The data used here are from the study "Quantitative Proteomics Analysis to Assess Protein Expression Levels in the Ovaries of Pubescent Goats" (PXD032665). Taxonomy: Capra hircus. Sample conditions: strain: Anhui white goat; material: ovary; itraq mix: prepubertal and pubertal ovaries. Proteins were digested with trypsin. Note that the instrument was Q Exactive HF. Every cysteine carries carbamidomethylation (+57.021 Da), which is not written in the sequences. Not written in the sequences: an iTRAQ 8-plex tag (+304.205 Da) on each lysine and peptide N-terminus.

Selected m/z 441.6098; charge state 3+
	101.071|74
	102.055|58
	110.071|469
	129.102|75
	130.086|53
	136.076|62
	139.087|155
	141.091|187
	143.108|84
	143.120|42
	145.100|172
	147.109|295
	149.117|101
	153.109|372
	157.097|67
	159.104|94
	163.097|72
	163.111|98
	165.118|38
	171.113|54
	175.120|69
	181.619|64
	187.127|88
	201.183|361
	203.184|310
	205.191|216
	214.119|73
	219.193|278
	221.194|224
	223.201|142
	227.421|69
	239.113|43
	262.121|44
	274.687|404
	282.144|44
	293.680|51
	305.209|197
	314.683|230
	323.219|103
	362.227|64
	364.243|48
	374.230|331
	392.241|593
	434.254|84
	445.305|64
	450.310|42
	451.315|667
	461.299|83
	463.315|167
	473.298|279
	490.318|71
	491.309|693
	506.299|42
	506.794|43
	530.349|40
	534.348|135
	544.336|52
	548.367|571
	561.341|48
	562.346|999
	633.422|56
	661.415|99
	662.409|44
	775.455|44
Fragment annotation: y1+ +K = 451.315, y2+ +P = 548.367, y2++ = 274.687, y3+ +N = 662.409, b1+ +S = 392.241, b2+ +V = 491.309, b3+ +A = 562.346, b4+ +V = 661.415, b5+ +N = 775.455, b2-H2O+ = 473.298, b3-H2O+ = 544.336, a1+ = 364.243, a2+ = 463.315, a3+ = 534.348, a4+ = 633.422, internal VA = 171.113, internal VN = 214.119, tag ion = 305.209
Putative peptide: SVAVNPK 0.99
Formula: C45[13C]14H103N15[15N]2O16; Calculated mass: 1321.8179 Da; Error: -7.8 ppm; Matched intensity: 47%; Bonds covered: 6 of 6; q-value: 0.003; Residues the ladder does not order: none